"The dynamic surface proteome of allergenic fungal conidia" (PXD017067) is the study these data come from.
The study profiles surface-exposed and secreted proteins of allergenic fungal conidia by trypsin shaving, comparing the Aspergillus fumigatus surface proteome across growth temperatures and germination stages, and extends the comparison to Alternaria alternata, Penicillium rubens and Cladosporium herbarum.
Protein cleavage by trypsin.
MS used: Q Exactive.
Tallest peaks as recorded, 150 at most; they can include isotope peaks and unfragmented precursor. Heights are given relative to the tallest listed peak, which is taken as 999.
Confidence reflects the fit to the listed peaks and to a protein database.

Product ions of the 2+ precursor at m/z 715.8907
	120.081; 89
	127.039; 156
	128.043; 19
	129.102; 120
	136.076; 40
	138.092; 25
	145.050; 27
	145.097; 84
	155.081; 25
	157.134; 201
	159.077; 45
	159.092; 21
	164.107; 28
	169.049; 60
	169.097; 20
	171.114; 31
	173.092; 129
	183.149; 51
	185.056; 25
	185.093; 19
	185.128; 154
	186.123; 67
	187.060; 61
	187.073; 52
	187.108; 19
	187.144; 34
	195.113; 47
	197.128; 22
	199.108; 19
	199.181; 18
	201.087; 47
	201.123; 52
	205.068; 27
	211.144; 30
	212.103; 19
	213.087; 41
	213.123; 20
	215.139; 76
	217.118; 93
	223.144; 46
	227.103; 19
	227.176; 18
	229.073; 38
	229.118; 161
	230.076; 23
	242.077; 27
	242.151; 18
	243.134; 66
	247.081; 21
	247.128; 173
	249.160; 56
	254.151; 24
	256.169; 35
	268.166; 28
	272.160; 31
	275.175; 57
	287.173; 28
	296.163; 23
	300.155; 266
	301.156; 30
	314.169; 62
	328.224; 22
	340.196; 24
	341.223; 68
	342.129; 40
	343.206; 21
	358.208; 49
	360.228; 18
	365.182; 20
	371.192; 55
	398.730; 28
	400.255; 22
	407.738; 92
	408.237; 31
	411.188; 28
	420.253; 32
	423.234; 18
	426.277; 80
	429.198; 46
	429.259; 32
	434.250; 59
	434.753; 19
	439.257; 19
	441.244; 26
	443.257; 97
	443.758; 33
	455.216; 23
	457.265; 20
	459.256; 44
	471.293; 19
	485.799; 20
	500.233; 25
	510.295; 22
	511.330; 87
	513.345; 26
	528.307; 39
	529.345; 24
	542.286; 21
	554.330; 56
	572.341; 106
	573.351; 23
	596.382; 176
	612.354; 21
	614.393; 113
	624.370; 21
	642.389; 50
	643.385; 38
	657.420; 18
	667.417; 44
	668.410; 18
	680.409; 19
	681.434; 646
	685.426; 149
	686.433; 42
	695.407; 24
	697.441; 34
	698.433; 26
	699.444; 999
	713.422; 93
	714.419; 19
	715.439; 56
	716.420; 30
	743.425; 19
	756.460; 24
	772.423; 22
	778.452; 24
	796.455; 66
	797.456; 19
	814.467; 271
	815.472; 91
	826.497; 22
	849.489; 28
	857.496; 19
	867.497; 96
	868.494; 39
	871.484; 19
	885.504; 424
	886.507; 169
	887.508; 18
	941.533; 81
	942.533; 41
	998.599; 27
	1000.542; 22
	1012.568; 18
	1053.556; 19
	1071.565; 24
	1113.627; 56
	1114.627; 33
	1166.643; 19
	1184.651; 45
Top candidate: ATGKTLLEAIDAID
Conf.: 99%
Modified residues: none | Molecular formula: C62H107N15O23 | Precursor error: +0.3 ppm | Explained intensity: 36% | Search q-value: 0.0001 | Stretches of unproven order: A1-T2, G3-K4, I10-A12, I13-D14
Fragment assignments: 145.097: a2; 155.081: b2-H2O; 173.092: b2; 212.103: b3-H2O; 229.118: y2-H2O; 247.128: y2; 287.173: internal-TGK; 296.163: internal-LEA-H2O; 300.155: y3-H2O; 301.156: y3-H2O iso1; 314.169: internal-LEA; 328.224: internal-TLL; 340.196: b4-H2O; 358.208: b4; 371.192: internal-AIDA; 398.730: b8-H2O(2+); 400.255: internal-GKTL; 407.738: b8(2+); 408.237: b8(2+) iso1; 429.198: internal-EAID; 434.250: b9-H2O(2+); 434.753: b9-H2O(2+) iso1; 441.244: b5-H2O; 443.257: b9(2+); 443.758: b9(2+) iso1; 457.265: internal-TLLE; 459.256: b5; 554.330: b6-H2O; 572.341: b6; 667.417: b7-H2O; 685.426: b7; 686.433: b7 iso1; 796.455: b8-H2O; 797.456: b8-H2O iso1; 814.467: b8; 815.472: b8 iso1; 867.497: b9-H2O; 868.494: b9-H2O iso1; 885.504: b9; 886.507: b9 iso1; 887.508: b9 iso2; 1166.643: b12-H2O; 1184.651: b12